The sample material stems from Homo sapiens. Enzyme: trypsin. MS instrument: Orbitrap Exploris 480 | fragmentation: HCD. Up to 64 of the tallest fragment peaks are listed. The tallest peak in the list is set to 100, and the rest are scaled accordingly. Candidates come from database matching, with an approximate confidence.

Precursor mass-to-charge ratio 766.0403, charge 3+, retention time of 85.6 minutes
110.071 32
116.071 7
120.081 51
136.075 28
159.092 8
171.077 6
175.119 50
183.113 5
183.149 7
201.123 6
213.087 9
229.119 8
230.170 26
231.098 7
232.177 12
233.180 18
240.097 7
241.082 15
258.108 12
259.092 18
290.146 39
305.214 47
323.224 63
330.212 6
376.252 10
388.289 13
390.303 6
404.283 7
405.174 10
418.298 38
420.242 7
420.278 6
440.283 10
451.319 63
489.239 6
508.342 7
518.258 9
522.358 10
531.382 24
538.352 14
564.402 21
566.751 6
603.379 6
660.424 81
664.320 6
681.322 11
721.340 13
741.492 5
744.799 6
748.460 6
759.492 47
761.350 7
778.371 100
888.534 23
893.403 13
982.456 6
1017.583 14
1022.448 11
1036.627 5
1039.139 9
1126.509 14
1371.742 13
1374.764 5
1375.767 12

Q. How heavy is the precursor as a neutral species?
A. 2295.099 Da [(m/z − 1.00728) × 3].

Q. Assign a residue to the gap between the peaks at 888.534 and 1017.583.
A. The step is 129.049; glutamate (E) has residue mass 129.043 and matches it.

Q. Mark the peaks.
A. 175.119 -> y1 +R; 290.146 -> y2 +D; 405.174 -> y3 +N[Deamidated]; 518.258 -> y4 +L; 681.322 -> y5 +Y; 778.371 -> y6 +P; 893.403 -> y7 +D; 1022.448 -> y8 +E; 418.298 -> b1 +[TMTpro]-I; 531.382 -> b2 +I; 660.424 -> b3 +E; 759.492 -> b4 +V; 888.534 -> b5 +E; 1017.583 -> b6 +E; 761.350 -> y6-17; 566.751 -> y9-18^2; 741.492 -> b4-18; 390.303 -> a1; 201.123 -> int EV-28; 213.087 -> int DP; 229.119 -> int EV; 231.098 -> int EE-28; 240.097 -> int EQ-18; 241.082 -> int EE-18; 258.108 -> int EQ; 259.092 -> int EE; 136.075 -> Imm-Y; 305.214 -> whole tag

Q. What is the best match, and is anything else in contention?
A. [TMTpro]-IIEVEEEQEDPYLN[Deamidated]DR
Confidence: high
Lower-ranked matches: none found

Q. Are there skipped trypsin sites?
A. No site was missed.

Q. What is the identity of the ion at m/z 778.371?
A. Ion y6 is the peak at m/z 778.371: the last 6 residues (PYLNDR), charge 1+.

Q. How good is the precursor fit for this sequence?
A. The m/z calculates to 766.0432, so the error is -3.8 ppm.

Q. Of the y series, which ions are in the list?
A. y1, y2, y3, y4, y5, y6, y7 and y8.